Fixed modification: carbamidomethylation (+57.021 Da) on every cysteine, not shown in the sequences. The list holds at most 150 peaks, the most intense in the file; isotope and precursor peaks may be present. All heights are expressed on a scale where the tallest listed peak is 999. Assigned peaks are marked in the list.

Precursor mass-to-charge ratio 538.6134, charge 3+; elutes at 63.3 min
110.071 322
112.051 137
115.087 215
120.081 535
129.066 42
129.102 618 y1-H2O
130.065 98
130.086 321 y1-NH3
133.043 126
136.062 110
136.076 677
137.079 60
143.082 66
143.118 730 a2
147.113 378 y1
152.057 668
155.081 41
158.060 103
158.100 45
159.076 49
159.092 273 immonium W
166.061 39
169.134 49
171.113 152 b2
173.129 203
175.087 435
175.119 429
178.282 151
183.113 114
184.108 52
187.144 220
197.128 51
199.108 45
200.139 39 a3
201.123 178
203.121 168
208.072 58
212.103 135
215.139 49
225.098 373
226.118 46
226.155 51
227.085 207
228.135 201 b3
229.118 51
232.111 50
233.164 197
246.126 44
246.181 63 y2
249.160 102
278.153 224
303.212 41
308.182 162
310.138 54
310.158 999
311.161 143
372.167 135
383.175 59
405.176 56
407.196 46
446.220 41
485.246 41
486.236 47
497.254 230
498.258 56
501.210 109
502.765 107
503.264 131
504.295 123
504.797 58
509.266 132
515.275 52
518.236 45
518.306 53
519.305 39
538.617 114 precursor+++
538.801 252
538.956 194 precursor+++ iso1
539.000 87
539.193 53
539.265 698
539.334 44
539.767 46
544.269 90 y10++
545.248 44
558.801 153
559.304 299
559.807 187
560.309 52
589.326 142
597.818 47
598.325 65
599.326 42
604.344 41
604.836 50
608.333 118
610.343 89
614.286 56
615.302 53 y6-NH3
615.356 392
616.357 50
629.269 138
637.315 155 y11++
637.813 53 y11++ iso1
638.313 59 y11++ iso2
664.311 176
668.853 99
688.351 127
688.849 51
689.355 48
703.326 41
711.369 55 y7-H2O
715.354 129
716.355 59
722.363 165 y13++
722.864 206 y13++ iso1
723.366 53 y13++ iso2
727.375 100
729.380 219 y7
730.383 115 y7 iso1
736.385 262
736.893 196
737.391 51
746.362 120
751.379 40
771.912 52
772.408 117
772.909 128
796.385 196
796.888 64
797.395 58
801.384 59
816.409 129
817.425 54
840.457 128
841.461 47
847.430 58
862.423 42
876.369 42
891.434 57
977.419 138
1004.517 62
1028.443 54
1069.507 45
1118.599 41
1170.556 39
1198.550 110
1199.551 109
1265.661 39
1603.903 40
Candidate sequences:
1) GIGLWSRDPGAEEVK (almost certain)
Calculated monoisotopic mass: 1612.8209 Da
Precursor error: -1.6 ppm
Intensity explained: 21%
Backbone bonds with an ion: 7 of 14
Protein's organism: Mus musculus

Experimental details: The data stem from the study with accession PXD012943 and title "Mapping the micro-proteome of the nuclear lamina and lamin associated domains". organism=Mus musculus. Proximity labelling (BioID with BioSITe peptide enrichment) in mouse fibroblasts maps proteins at the nuclear lamina and lamin-associated domains (LADs). Cells expressing BirA-m6A-tracer with DD-Dam-LMNB1 were grown with or without shield-1 ligand, and compared with LAP2β-BioID and BirA-m6A-tracer-only controls. Digested with trypsin. Peptides were fragmented with HCD and the spectra were recorded on LTQ Orbitrap.